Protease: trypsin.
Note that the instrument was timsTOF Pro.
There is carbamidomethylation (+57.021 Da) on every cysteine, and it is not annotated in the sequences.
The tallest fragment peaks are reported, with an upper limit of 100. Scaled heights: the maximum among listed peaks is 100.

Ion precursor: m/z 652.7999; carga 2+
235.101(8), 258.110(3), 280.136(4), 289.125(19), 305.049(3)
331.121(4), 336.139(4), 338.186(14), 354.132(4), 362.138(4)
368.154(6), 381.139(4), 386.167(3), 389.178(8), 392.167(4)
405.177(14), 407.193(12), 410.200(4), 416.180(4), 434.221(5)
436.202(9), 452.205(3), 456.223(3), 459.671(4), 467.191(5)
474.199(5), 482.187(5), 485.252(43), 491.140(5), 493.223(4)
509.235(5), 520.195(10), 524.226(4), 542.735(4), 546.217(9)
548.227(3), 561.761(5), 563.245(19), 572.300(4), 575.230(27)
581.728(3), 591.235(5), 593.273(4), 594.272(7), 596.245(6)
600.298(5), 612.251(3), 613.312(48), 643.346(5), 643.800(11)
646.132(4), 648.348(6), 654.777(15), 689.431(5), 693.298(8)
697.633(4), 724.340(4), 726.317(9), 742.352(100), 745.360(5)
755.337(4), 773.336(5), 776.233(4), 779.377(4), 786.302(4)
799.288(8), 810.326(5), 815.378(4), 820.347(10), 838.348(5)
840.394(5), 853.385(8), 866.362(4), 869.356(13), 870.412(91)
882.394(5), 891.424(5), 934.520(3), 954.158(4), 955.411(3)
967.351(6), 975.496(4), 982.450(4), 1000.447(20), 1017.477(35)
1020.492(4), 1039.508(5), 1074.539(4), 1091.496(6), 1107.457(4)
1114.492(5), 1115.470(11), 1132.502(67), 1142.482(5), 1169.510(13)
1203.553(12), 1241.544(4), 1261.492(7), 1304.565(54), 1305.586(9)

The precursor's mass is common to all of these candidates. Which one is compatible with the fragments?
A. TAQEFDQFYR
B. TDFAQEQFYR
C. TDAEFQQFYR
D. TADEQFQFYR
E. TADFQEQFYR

E; TADFQEQFYR. Count of matched b and y ions: 6 for A, 8 for B, 7 for C, 8 for D and 11 for E.

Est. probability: 99%
Peak identities: y2 (338.19), y3 (485.25), y4 (613.31), y5 (742.35), y6 (870.41), y7 (1017.48), y7^2 (509.24), y8 (1132.50), y9 (1203.55), b5 (563.25), b7 (820.35), y5-H2O (724.34), y6-NH3 (853.39), y7-NH3 (1000.45), y8-H2O (1114.49), y8-NH3 (1115.47), y9-H2O^2 (593.27), b5-NH3 (546.22), parent-H2O^2 (643.80), internal-QE (258.11), internal-QEQ-H2O (368.15), internal-QEQ (386.17), internal-FQE (405.18)